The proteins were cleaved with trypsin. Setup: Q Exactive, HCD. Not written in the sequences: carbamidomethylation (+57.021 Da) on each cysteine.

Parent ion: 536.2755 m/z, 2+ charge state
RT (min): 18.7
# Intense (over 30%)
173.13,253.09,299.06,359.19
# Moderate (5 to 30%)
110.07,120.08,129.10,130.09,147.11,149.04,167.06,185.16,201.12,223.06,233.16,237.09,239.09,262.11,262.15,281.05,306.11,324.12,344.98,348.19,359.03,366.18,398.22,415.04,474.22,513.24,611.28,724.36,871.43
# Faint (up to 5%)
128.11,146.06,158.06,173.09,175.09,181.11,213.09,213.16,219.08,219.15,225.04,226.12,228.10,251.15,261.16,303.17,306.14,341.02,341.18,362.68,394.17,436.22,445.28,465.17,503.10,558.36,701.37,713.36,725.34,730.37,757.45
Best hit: TVFLHDPDK 0.99
Modified residues: none | Chemical formula: C49H74N12O15 | Mass error: -3.0 ppm | Intensity explained: 48% | Cleavages seen: 6 of 8 | Precursor neutral mass: 1070.536 Da
Labelled peaks: 110.07 [immonium H], 120.08 [immonium F], 129.10 [y1-H2O], 130.09 [y1-NH3], 147.11 [y1], 173.13 [a2], 201.12 [b2], 306.14 [y5^2], 341.18 [y3-H2O], 348.19 [b3], 359.19 [y3], 362.68 [y6^2], 366.18 [LHD internal], 398.22 [FLH internal], 436.22 [y7^2], 465.17 [HDPD internal], 474.22 [y4], 513.24 [FLHD internal], 611.28 [y5], 713.36 [b6], 724.36 [y6], 871.43 [y7]